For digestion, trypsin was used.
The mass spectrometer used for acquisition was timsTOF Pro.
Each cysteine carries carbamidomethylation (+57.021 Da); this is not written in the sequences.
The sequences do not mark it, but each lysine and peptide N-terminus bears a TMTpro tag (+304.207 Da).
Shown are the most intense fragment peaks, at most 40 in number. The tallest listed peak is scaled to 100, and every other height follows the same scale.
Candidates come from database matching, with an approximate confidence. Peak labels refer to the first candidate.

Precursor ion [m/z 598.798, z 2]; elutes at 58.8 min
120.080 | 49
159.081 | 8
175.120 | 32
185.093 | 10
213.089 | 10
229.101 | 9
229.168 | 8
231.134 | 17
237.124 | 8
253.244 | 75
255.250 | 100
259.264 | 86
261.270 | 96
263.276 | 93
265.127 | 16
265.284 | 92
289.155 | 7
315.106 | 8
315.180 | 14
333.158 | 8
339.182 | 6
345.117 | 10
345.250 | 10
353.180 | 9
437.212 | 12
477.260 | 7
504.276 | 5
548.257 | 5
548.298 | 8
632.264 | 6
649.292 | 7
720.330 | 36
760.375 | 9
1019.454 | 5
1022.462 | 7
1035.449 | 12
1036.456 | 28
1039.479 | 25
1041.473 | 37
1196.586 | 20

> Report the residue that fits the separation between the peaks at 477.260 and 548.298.
The observed gap, 71.038, agrees with the residue mass of alanine (A), 71.037.

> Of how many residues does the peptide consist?
8 amino acid residues.

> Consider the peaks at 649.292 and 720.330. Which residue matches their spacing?
Peak-to-peak difference 71.038; matches alanine (A), residue mass 71.037.

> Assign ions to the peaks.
{"imm. F": 120.080, "y1": 175.120, "y3": 437.212, "b2": 477.260, "b3": 548.298, "y5-NH3": 632.264, "y5": 649.292, "y6": 720.330, "b5": 760.375, "b7": 1022.462, "prec": 1196.586}

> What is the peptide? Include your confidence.
GDAPDFDR - 0.98

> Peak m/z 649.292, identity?
At m/z 649.292 the ion is y5, which denotes the last 5 residues (PDFDR), charge 1+.

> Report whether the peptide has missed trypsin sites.
Missed cleavages: none.

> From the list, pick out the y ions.
y1, y3, y5 and y6.

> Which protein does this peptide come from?
Glutathione S-transferase Mu 4 (H671_1g2857, A0A061IJC4), residues 320 to 327 (not unique: other genes encoding it, 2).